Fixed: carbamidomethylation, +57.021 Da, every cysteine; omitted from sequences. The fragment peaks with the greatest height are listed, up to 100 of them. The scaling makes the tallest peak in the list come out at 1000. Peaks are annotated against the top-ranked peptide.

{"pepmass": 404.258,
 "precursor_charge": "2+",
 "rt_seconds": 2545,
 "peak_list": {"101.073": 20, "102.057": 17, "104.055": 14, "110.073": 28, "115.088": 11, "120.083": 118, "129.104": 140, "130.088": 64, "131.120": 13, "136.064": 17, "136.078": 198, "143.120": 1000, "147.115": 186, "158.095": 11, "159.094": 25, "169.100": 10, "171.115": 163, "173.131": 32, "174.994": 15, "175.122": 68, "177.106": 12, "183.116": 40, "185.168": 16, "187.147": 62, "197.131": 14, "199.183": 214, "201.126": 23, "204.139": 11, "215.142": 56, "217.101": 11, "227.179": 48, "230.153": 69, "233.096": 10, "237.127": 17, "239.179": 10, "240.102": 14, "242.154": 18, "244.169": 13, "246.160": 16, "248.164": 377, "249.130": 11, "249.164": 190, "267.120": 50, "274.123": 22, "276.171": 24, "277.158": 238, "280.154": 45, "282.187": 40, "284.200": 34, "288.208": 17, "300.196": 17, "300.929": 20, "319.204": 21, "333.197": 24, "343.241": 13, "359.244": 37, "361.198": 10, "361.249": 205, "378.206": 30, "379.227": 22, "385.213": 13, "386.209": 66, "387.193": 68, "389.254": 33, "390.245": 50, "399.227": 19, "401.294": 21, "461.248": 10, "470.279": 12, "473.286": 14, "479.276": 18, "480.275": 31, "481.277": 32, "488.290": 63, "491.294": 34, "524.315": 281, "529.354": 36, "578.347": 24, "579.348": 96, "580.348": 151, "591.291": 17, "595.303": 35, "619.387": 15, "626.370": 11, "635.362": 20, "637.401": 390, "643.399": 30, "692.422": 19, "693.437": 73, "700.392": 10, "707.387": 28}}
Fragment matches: 129.104: y_1-H2O, 130.088: y_1-NH3, 136.078: imm. Y, 143.120: a_2, 147.115: y_1, 171.115: b_2, 187.147: internal IT-CO, 197.131: internal IT-H2O, 199.183: internal LI-CO, 215.142: internal IT, 227.179: internal LI, 230.153: y_2-H2O, 248.164: y_2, 249.164: internal IY-CO, 277.158: internal IY, 284.200: b_3, 319.204: y_5++, 343.241: y_3-H2O, 361.249: y_3, 378.206: internal YIT, 390.245: internal LIY, 491.294: internal IYIT, 524.315: y_4, 619.387: y_5-H2O, 637.401: y_5
Possible identities:
- GLIYITK - 0.45
- GIIYITK - 0.45
I/L variants: identical fragment masses.

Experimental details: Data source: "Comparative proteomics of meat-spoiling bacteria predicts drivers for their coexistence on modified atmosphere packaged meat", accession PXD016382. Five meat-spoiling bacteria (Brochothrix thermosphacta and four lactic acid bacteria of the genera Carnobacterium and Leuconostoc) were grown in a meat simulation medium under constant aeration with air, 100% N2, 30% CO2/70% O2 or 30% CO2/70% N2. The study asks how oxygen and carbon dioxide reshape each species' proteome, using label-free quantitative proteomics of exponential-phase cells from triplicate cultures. Sample conditions: material: bacterial cells; medium: meat simulation medium; time: exponential growth phase. Proteins were digested with trypsin. Spectra were acquired by HCD fragmentation; the instrument was Q Exactive HF-X.